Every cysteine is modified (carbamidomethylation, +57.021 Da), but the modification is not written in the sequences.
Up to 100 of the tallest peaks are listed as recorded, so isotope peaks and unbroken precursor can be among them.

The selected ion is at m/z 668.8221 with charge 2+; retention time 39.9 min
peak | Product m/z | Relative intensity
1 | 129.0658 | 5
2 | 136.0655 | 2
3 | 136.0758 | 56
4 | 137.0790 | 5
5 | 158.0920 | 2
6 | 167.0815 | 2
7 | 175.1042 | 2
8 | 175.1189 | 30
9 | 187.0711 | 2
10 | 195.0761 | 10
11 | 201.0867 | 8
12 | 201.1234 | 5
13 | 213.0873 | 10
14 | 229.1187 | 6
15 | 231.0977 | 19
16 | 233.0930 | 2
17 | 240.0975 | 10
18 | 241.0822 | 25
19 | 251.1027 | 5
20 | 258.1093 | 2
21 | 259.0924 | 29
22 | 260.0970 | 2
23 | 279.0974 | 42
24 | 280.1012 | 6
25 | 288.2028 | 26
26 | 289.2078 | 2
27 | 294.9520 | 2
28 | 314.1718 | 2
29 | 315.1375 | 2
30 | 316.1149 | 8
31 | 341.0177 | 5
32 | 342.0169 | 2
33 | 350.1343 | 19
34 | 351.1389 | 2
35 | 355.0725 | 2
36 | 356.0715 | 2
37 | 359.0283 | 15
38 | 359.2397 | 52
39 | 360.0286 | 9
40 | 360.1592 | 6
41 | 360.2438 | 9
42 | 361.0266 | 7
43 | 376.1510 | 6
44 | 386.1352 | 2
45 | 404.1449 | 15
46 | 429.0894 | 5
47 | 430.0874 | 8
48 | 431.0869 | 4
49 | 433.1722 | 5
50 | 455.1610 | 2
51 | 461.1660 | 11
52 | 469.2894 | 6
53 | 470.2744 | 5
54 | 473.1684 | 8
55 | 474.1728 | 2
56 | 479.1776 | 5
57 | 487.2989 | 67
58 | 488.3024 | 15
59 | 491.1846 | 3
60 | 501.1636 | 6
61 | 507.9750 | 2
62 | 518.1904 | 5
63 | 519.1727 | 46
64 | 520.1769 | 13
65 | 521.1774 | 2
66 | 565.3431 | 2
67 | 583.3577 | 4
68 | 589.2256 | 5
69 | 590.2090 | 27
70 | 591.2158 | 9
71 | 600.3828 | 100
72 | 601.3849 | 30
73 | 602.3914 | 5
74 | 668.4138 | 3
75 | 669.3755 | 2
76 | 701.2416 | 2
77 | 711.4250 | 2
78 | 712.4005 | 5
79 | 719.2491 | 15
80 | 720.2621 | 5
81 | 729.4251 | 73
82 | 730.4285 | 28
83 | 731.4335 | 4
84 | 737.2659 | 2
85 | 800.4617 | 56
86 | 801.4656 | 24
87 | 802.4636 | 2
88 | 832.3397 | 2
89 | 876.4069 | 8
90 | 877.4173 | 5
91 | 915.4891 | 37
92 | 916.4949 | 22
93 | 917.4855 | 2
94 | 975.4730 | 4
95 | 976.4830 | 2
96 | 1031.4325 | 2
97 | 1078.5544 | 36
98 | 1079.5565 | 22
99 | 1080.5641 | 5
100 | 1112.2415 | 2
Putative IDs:
1) EQ[Deamidated]YDAELQALR - 99%
PTMs: deamidation on Q2
Elemental formula: C57H89N15O22
Calculated mass: 1335.6307 Da
Share of listed intensity explained: 82%
Protein: Cingulin-like protein 1 (CGNL1, Q0VF96)
Location: 783-793
Protein's organism: Homo sapiens
Observed mass: 1335.630 Da
Residues whose order the peaks leave open: E1-Q2
Assignments: 175.1189 y1, 288.2028 y2, 359.2397 y3, 487.2989 y4, 600.3828 y5, 729.4251 y6, 800.4617 y7, 915.4891 y8, 1078.5544 y9, 259.0924 b2, 737.2659 b6, 158.0920 y1-NH3, 469.2894 y4-H2O, 470.2744 y4-NH3, 583.3577 y5-NH3, 712.4005 y6-NH3, 241.0822 b2-H2O, 404.1449 b3-H2O, 519.1727 b4-H2O, 590.2090 b5-H2O, 719.2491 b6-H2O, 832.3397 b7-H2O, 1031.4325 b9-H2O, 231.0977 a2, 187.0711 int(DA), 201.0867 int(AE), 251.1027 int(YD-CO), 279.0974 int(YD), 314.1718 int(AEL), 316.1149 int(DAE), 350.1343 int(YDA), 479.1776 int(Q[Deamidated]YDA), 136.0758 Imm-Y, 137.0790 Imm-Y 13C, 260.0970 b2 13C, 280.1012 int(YD) 13C, 289.2078 y2 13C, 351.1389 int(YDA) 13C, 360.2438 y3 13C, 488.3024 y4 13C, 520.1769 b4-H2O 13C, 521.1774 b4-H2O 13C2, 591.2158 b5-H2O 13C, 601.3849 y5 13C, 602.3914 y5 13C2, 730.4285 y6 13C, 731.4335 y6 13C2, 801.4656 y7 13C, 802.4636 y7 13C2, 916.4949 y8 13C, 1079.5565 y9 13C, 1080.5641 y9 13C2

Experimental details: Sample organism: Homo sapiens. Enzymatic digestion was performed using trypsin. The method of fragmentation was HCD.